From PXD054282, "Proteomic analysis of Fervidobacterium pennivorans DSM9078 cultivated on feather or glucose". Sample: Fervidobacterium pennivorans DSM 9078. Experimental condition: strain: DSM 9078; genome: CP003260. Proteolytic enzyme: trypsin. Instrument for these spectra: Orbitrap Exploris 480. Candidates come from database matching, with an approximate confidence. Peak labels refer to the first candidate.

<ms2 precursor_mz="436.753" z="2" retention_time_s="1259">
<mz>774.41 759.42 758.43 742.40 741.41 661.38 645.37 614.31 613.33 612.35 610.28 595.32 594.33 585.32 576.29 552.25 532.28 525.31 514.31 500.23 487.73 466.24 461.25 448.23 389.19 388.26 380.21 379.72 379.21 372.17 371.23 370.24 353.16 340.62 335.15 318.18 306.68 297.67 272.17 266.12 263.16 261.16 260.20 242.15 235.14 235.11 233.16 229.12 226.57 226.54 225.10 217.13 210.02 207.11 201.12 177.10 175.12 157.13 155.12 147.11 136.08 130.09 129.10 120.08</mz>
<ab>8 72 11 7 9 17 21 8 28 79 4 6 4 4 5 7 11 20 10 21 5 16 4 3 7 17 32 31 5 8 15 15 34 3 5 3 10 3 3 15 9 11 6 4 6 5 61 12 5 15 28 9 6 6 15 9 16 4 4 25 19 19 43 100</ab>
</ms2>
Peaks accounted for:
* 120.08 = immonium F
* 129.10 = y1-H2O+
* 130.09 = y1-NH3+
* 147.11 = y1+
* 225.10 = int(SH)
* 233.16 = a2+
* 235.11 = int(FS)
* 242.15 = int(QL)
* 260.20 = y2+
* 261.16 = b2+
* 263.16 = y4++
* 266.12 = int(HQ)
* 297.67 = y5-H2O++
* 306.68 = y5++
* 335.15 = int(SHQ-H2O)
* 353.16 = int(SHQ)
* 370.24 = y3-H2O+
* 371.23 = y3-NH3+
* 372.17 = int(FSH)
* 379.21 = int(HQL)
* 380.21 = y6++
* 388.26 = y3+
* 466.24 = int(SHQL)
* 500.23 = int(FSHQ)
* 525.31 = y4+
* 594.33 = y5-H2O+
* 595.32 = y5-NH3+
* 612.35 = y5+
* 741.41 = y6-H2O+
* 759.42 = y6+
Candidates, best first: {"IFSHQLK": 0.99}
Modified residues: none
Theoretical neutral mass: 871.4916 Da
Share of listed intensity explained: 68%
Cleavages seen: 6 of 6
Source protein: Galactokinase (Ferpe_0844, H9UBR7)
Protein positions: 49-55
Observed mass: 871.491 Da
Order not fixed by the main ion series: none
Probably mixed in: VELAQTGR (2+), giving y1+ 175.12, b2+ 229.12, y4+ 461.25, y5+ 532.28, y6+ 645.37, y7+ 774.41